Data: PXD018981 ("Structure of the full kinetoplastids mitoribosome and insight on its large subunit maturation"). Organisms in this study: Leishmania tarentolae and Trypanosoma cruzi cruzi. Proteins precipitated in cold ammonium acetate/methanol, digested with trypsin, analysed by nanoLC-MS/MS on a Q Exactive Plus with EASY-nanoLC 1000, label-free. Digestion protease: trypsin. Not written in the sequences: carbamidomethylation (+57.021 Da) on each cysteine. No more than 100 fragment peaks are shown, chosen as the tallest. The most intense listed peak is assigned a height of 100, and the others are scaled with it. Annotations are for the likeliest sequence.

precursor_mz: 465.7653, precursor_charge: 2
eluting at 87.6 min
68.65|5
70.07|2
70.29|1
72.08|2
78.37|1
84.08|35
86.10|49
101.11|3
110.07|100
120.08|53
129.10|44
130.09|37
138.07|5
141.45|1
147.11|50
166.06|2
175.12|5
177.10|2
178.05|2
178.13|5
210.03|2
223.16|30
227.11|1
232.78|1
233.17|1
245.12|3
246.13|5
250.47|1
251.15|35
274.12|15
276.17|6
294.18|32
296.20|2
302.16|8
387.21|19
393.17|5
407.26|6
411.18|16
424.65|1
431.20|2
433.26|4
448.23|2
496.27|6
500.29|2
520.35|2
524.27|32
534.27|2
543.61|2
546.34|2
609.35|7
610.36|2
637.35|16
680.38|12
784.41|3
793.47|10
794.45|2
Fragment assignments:
147.11,y1 +K
294.18,y2 +F
407.26,y3 +L
520.35,y4 +L
680.38,y5 +C
793.47,y6 +L
251.15,b2 +HL
411.18,b3 +C
524.27,b4 +L
637.35,b5 +L
129.10,y1-18
130.09,y1-17
276.17,y2-18
393.17,b3-18
223.16,a2
496.27,a4
609.35,a5
246.13,LC-28 internal
274.12,LC internal
387.21,LCL internal
500.29,LCLL internal
534.27,CLLF internal
84.08,immonium K-17
86.10,immonium L/I
101.11,immonium K
110.07,immonium H
120.08,immonium F
Assignment: HLCLLFK - 99%
Modifications: only the fixed ones | Share of listed intensity explained: 90% | Source protein: Phosphatidylethanolamine-binding protein (LtaPh_3218800, A0A640KQW7) | Location: 389-395 | Residues whose order the peaks leave open: none